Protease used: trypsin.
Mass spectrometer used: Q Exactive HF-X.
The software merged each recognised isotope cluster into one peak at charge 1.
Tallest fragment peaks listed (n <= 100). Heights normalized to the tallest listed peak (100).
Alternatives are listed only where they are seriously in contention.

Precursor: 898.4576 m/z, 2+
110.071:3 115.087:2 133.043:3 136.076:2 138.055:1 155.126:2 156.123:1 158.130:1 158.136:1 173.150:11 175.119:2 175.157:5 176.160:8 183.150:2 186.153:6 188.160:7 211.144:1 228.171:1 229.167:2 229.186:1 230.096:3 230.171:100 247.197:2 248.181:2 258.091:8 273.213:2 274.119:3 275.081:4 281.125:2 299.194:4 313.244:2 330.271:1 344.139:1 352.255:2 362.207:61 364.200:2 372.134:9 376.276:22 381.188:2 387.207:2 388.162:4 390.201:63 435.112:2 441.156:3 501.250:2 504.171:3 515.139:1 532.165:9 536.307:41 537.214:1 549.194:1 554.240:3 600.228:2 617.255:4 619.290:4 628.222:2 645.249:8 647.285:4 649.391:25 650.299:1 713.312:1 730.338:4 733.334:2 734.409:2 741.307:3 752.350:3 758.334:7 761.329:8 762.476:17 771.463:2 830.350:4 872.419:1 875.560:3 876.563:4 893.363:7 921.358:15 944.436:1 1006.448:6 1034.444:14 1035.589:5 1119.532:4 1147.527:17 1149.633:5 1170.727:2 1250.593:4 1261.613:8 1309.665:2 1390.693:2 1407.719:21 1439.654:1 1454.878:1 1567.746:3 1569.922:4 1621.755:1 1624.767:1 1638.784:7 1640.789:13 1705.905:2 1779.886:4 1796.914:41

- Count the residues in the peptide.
  Number of residues: 10.

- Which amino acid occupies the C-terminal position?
  Residue: lysine (K).

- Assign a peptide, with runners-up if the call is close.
  (tmt)-C(cam)PC(cam)NC(cam)LLIC(cam)K(tmt) (very strong)

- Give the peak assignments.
  230.17,tag ion
390.20,b1
362.21,a1
536.31,y2
649.39,y3
376.28,y1
762.48,y4
1147.53,b7
921.36,b5
1034.44,b6
532.17,PC(cam)NC(cam) internal
372.13,PC(cam)N internal
258.09,PC(cam) internal
761.33,b4
645.25,PC(cam)NC(cam)L internal
758.33,PC(cam)NC(cam)LL internal
893.36,a5
1006.45,a6
1035.59,y6
1149.63,y7
1119.53,a7
647.29,b3
275.08,C(cam)N internal
619.29,a3
230.10,PC(cam)-CO internal
875.56,y5
133.04,imm. C(cam)
733.33,a4
387.21,C(cam)LL internal
501.25,NC(cam)LL internal
435.11,C(cam)NC(cam) internal
1309.67,y8